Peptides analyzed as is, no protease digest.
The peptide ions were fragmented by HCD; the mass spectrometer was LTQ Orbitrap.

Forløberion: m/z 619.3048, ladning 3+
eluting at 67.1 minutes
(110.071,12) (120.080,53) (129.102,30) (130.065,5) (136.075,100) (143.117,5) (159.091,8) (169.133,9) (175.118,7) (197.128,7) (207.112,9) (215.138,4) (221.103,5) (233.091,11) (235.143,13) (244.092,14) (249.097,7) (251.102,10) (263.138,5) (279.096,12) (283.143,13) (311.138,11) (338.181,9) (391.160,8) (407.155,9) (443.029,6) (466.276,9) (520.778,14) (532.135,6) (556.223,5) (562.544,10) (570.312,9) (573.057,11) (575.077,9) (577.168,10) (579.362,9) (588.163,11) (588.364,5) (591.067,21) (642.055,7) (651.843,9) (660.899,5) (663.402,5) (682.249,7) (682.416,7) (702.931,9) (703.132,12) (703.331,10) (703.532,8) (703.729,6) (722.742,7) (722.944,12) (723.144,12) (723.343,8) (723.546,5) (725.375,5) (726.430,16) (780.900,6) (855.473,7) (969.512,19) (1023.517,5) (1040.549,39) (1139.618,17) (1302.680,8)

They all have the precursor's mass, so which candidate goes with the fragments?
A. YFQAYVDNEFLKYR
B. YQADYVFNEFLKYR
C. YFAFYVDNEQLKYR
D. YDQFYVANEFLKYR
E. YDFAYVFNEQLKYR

D, peptide YDQFYVANEFLKYR.

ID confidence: 99%
Peak identities: 120.080 immonium F, 136.075 immonium Y, 175.118 y1, 235.143 YV-CO internal, 244.092 DQ internal, 251.102 a2, 263.138 YV internal, 279.096 b2, 283.143 FY-CO internal, 311.138 FY internal, 338.181 y2, 391.160 DQF internal, 407.155 b3, 466.276 y3, 520.778 y8²⁺, 570.312 y9²⁺, 579.362 y4, 651.843 y10²⁺, 725.375 y11²⁺, 726.430 y5, 780.900 y12-NH3²⁺, 855.473 y6, 969.512 y7, 1023.517 y8-NH3, 1040.549 y8, 1139.618 y9, 1302.680 y10